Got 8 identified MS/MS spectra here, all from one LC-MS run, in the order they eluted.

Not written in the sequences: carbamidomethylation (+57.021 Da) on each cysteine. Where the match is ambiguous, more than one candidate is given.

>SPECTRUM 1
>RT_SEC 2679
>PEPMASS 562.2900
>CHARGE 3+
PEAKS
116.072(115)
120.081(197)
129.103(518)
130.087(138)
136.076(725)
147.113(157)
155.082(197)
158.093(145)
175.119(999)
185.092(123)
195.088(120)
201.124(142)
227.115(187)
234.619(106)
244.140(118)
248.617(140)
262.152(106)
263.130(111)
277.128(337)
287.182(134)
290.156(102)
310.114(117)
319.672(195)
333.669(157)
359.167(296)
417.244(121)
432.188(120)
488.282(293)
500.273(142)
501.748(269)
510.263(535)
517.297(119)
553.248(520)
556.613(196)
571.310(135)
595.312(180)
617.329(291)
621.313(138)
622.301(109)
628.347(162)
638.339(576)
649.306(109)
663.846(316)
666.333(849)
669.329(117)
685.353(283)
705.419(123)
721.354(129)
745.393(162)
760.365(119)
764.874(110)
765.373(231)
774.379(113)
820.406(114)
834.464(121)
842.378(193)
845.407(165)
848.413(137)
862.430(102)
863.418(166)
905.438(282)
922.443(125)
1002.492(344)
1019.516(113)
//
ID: SRDHGLPGYNAWRR
Conf.: 99%
Formula: C73H109N27O20
Calculated mass: 1683.8342 Da
Error: +8.3 ppm
Bonds covered: 8 of 13
Observed mass: 1683.848 Da
Fragment assignments: 136.08: imm. Y, 155.08: internal PG, 158.09: y1-NH3+, 175.12: y1+, 195.09: internal HG, 227.12: b2-NH3+, 244.14: b2+, 248.62: b4++, 277.13: b5++, 310.11: internal DHG, 333.67: b6++, 359.17: b3+, 432.19: internal PGYN, 500.27: y3-NH3+, 501.75: y8-NH3++, 510.26: y8++, 517.30: y3+, 553.25: b5+, 556.61: parent-NH3+++, 571.31: y4-NH3+, 595.31: y10++, 638.34: a6+, 649.31: b6-NH3+, 663.85: y11++, 666.33: b6+, 685.35: y5-NH3+, 721.35: y12++, 820.41: b8+, 848.41: y6-NH3+, 905.44: y7-NH3+, 1002.49: y8-NH3+, 1019.52: y8+

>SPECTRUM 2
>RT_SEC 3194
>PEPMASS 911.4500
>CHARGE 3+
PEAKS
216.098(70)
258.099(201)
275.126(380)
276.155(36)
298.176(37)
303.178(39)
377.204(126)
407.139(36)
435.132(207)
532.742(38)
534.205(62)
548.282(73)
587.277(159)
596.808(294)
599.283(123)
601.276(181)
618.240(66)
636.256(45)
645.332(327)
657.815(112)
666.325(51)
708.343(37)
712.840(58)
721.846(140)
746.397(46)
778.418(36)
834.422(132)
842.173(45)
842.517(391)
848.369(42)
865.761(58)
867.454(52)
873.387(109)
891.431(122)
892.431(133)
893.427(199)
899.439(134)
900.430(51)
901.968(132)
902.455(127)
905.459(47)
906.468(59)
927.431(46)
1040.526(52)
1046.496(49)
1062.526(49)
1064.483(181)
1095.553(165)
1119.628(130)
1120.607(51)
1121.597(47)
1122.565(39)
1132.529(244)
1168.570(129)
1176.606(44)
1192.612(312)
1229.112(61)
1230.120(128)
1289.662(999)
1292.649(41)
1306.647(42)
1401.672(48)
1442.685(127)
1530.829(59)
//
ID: HHSDGSVSLSGHLQPPPVTTEQHGAR picked at isotope +1
Conf.: 90%
Formula: C115H179N39O39
Calculated mass: 2730.3222 Da
Bonds covered: 11 of 25
Observed mass: 2731.328 Da (M+1 peak)
Fragment assignments: 275.13: b2+, 298.18: internal PVT, 303.18: y3+, 532.74: b11++, 534.21: b5+, 548.28: y10++, 596.81: y11++, 601.28: b12++, 645.33: y12++, 657.82: b13++, 712.84: b14-H2O++, 721.85: b14++, 899.44: y8+, 906.47: y17++, 1064.48: b11+, 1095.55: y10+, 1176.61: y23-H2O++, 1192.61: y11+, 1229.11: y24++, 1289.66: y12+, 1442.69: b14+, 1530.83: y14+

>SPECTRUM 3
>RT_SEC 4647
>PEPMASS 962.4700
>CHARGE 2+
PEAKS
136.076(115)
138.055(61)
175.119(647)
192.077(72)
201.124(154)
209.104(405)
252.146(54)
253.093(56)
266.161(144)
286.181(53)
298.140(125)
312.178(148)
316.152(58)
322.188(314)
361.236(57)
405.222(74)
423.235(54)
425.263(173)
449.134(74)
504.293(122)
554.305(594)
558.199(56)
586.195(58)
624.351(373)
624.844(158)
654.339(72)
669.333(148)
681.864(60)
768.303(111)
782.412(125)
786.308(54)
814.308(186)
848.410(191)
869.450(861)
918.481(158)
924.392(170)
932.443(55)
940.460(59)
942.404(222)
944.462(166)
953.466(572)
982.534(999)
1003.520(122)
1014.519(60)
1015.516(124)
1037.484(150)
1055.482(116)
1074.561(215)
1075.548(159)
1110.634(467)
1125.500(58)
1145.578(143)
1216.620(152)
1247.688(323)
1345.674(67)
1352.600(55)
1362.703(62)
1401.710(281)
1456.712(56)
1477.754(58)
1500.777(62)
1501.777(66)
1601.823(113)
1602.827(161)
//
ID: EVSMDDHKLSLDELHR
Conf.: 99%
Formula: C80H130N24O29S
Calculated mass: 1922.9156 Da
Error: +5.1 ppm
Bonds covered: 14 of 15
Observed mass: 1922.925 Da
Fragment assignments: 175.12: y1+, 201.12: a2+, 253.09: internal DH, 266.16: internal HK, 298.14: b3-H2O+, 312.18: y2+, 316.15: b3+, 425.26: y3+, 449.13: internal SMDD, 554.31: y4+, 624.35: y10++, 669.33: y5+, 681.86: y11++, 782.41: y6+, 786.31: a7+, 814.31: b7+, 848.41: y14++, 869.45: y7+, 924.39: b8-H2O+, 942.40: b8+, 953.47: parent-H2O++, 982.53: y8+, 1037.48: b9-H2O+, 1055.48: b9+, 1110.63: y9+, 1125.50: b10-NH3+, 1247.69: y10+, 1345.67: y11-NH3+, 1352.60: b12-H2O+, 1362.70: y11+, 1477.75: y12+

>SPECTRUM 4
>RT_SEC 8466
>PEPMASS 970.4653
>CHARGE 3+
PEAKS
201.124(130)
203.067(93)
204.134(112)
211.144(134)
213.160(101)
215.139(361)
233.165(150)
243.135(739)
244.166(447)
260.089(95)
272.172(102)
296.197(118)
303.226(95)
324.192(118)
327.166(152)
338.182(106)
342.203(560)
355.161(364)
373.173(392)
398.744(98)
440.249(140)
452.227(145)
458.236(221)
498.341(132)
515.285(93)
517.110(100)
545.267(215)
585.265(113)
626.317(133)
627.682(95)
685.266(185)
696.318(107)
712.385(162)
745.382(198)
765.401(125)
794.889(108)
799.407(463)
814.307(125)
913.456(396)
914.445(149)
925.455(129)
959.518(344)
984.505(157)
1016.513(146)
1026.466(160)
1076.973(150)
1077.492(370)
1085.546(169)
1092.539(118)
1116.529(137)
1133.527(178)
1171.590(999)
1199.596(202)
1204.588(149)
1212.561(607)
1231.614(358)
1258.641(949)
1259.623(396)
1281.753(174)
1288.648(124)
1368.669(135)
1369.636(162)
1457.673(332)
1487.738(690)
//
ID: LGN(deam)SIGTLTAHDRDEENTANSFLNYR
Conf.: 95%
Formula: C122H189N37O46
Calculated mass: 2908.3587 Da
Error: +5.3 ppm
Bonds covered: 14 of 25
Observed mass: 2908.374 Da
Fragment assignments: 260.09: internal GN(deam)S, 338.18: y2+, 355.16: b4-H2O+, 373.17: b4+, 452.23: y3+, 626.32: b7-H2O+, 712.39: y5+, 799.41: y6+, 913.46: y7+, 984.51: y8+, 1026.47: y17++, 1076.97: y18++, 1085.55: y9+, 1133.53: y19++, 1199.60: y10+, 1212.56: y21++, 1457.67: y12+

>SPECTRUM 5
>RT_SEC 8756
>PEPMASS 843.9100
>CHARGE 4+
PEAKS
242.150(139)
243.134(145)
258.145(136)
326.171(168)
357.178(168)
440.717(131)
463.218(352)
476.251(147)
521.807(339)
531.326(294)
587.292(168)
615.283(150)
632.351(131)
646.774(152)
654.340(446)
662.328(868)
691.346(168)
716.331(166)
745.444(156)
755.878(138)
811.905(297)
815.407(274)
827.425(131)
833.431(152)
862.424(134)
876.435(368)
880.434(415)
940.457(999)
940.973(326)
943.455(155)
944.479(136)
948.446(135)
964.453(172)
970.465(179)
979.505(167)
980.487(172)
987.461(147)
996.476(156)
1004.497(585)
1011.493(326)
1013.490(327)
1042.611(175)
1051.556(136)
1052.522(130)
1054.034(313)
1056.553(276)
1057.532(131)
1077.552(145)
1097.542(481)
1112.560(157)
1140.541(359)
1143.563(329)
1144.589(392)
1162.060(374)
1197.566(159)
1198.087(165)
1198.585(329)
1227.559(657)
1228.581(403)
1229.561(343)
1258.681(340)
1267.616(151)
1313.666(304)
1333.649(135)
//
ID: HKGSPFPEVAESVQQELESYRAQEDEVKR
Conf.: 90%
Formula: C145H226N42O51
Calculated mass: 3371.6382 Da
Error: -8.1 ppm
Bonds covered: 11 of 28
Observed mass: 3371.611 Da
Fragment assignments: 326.17: internal PEV, 440.72: b8++, 531.33: y4+, 654.34: b6+, 811.91: y13++, 862.42: b8-H2O+, 876.44: y14++, 880.43: b8+, 940.46: y15++, 979.51: b9+, 1004.50: y16++, 1054.03: y17++, 1097.54: y18++, 1112.56: y9-H2O+, 1162.06: y19++, 1197.57: y20++

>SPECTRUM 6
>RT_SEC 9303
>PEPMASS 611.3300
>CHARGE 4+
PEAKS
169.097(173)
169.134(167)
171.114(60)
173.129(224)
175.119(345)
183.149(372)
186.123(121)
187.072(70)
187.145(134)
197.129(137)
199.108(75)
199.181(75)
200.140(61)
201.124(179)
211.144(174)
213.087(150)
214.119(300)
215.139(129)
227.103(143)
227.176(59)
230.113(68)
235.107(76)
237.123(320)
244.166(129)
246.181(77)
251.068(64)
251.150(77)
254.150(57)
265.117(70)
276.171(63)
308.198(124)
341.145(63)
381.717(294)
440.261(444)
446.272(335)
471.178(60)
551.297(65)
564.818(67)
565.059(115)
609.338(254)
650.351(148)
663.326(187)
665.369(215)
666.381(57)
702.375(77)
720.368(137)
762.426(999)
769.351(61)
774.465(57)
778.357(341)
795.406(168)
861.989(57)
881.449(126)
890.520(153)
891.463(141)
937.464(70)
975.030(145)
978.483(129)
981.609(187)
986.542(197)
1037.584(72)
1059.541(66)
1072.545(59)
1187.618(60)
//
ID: GEPPLPEEDLSKLFKPPQPPAR
Conf.: 90%
Formula: C112H176N28O33
Calculated mass: 2441.2955 Da
Error: -1.9 ppm
Bonds covered: 9 of 21
Observed mass: 2441.291 Da
Fragment assignments: 175.12: y1+, 187.07: b2+, 308.20: internal PPL, 381.72: y7++, 440.26: y4+, 551.30: y5-NH3+, 564.82: y20++++, 650.35: y17+++, 665.37: y6+, 762.43: y7+, 861.99: y15++, 890.52: y8+, 975.03: y17++, 1037.58: y9+

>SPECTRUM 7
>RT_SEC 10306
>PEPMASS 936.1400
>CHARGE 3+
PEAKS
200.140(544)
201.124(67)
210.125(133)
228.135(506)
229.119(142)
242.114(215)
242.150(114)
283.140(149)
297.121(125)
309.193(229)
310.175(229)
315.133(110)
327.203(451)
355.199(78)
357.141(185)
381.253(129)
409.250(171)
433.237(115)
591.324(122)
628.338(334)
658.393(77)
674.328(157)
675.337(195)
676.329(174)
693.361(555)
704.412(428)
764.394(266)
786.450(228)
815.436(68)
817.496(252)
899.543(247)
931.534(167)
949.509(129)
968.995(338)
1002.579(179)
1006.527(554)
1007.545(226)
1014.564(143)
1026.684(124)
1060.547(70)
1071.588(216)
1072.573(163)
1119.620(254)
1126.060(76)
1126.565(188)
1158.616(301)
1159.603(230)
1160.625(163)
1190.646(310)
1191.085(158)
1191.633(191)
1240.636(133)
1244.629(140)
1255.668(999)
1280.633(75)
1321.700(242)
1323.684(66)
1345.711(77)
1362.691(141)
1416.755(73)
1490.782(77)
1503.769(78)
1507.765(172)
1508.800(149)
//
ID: QVVVEGQEPANFWMALGGKAPYANTK picked at isotope +1
Conf.: 90%
Formula: C127H193N33O37S
Calculated mass: 2804.3956 Da
Bonds covered: 13 of 25
Observed mass: 2805.398 Da (M+1 peak)
Fragment assignments: 200.14: a2+, 201.12: internal VE-CO, 210.13: b2-H2O+, 228.14: b2+, 229.12: internal VE, 242.15: internal ALG, 283.14: internal PAN, 309.19: b3-H2O+, 310.18: b3-NH3+, 327.20: b3+, 409.25: b4-NH3+, 433.24: y4+, 675.34: y6-H2O+, 676.33: y6-NH3+, 693.36: y6+, 764.39: y7+, 949.51: y9+, 969.00: y18++, 1006.53: y10+, 1119.62: y11+, 1126.06: y21++, 1126.57: y21++ isotope, 1190.65: y12+, 1280.63: b12-H2O+, 1321.70: y13+, 1507.77: y14+

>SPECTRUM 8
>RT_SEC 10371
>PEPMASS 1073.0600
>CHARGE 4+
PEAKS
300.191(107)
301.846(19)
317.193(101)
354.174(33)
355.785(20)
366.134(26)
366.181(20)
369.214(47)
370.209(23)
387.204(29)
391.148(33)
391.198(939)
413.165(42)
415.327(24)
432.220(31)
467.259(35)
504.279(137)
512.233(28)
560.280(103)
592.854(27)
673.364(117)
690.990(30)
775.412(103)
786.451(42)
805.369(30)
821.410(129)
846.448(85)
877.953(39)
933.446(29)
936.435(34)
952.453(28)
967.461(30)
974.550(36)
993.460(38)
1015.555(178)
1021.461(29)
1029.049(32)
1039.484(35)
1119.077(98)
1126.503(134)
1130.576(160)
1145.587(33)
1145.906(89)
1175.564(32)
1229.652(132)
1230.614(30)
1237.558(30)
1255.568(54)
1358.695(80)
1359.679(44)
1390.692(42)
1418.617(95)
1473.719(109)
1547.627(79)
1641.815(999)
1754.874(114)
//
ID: YPHMLSVKNCFIRGSVVRYVQLPADEVDTQLLQDAAR
Conf.: 90%
Formula: C189H302N54O56S2
Calculated mass: 4288.1885 Da
Error: +5.2 ppm
Bonds covered: 12 of 36
Observed mass: 4288.211 Da
Fragment assignments: 300.19: internal LSV, 317.19: y3+, 391.20: internal YVQ, 413.17: internal PADE, 432.22: y4+, 504.28: internal YVQL, 512.23: internal PADEV, 560.28: y5+, 673.36: y6+, 786.45: y7+, 821.41: y15++, 877.95: y16++, 1015.56: y9+, 1130.58: y10+, 1145.59: b19-H2O++, 1229.65: y11+, 1358.70: y12+, 1473.72: y13+, 1641.82: y15+

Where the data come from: Sample species: Homo sapiens. Experimental condition: material: colon mucosa biopsy (sigmoid); clinical group: ulcerative colitis (non-inflamed tissue); method: nanoLC C18, Q Exactive Plus, positive DDA, label-free. Peptides were produced with trypsin as the protease. Fragmentation was carried out by HCD.